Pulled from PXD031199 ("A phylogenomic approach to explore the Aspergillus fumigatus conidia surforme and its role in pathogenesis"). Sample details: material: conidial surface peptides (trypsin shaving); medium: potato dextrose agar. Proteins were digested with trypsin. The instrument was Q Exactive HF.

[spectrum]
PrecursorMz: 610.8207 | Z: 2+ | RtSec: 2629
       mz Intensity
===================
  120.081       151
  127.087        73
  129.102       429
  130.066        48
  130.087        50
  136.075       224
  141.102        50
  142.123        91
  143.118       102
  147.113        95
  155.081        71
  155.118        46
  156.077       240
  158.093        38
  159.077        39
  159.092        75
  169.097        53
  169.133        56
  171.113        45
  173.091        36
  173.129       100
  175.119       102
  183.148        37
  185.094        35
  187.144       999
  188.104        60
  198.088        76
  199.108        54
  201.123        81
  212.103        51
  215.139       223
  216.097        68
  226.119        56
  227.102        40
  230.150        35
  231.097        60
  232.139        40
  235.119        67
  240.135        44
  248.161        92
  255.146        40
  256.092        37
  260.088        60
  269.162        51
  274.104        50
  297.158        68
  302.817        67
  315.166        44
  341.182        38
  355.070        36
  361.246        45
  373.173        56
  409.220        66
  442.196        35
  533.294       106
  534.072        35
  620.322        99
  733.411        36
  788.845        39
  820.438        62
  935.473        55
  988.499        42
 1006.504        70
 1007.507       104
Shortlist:
#1 TIADSISGDITK | 0.99
Chemical formula: C51H89N13O21 | Calculated mass: 1219.6296 Da | Order not shown by the fragments: T1-I2, G8-D9
Fragment matches:
129.102: y1-H2O
130.087: y1-NH3
147.113: y1
187.144: a2
215.139: b2
230.150: y2-H2O
248.161: y2
256.092: int(ADS-H2O)
260.088: int(SGD)
274.104: int(ADS)
361.246: y3
373.173: int(ISGD)
533.294: y5
620.322: y6
733.411: y7
820.438: y8
935.473: y9
988.499: y10-H2O
1006.504: y10